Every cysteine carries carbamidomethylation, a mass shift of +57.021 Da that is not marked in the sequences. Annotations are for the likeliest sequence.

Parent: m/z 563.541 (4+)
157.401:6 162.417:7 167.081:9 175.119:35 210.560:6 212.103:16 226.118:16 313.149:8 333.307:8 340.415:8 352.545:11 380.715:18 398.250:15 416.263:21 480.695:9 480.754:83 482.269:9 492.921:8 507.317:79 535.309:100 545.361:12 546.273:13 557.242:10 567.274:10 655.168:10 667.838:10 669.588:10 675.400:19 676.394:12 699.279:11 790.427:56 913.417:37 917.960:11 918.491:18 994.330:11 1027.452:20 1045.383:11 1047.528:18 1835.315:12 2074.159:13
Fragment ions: 175.119 is y1 +R, 416.263 is y3 +QL, 675.400 is y5 +MK, 790.427 is y6 +D, 918.491 is y7 +Q, 1047.528 is y8 +E, 398.250 is b3 +RLQ, 535.309 is b4 +H, 380.715 is b6++ +PQ, 480.754 is b8++ +AE, 546.273 is b9++ +M, 507.317 is a4, 226.118 is internal PQ, 557.242 is internal PQAEM
Best candidate: RLQHPQAEMIEQDMKQLR, probability 0.99
Mods: none | Elemental formula: C94H159N31O29S2 | Stretches of unproven order: R1-Q3, P5-Q6, A7-E8, M14-K15, Q16-L17

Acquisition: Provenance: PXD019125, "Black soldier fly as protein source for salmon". Sampled organism(s): Salmo salar. The study tested how diets with graded levels of black soldier fly larvae meal or paste, replacing part of the protein of a fishmeal and plant protein control diet, affect gut health, immune response and the skin mucus proteome of pre-smolt Atlantic salmon. Seven diets (two controls, three larvae meal levels, two larvae paste levels) were fed to triplicate tanks for seven weeks, and skin mucus from three fish per diet was analysed by label-free proteomics. Recorded for this sample: material: skin mucus; time: 7 weeks of feeding. Proteins were cut into peptides with trypsin. Note that the data were acquired on Q Exactive with HCD fragmentation.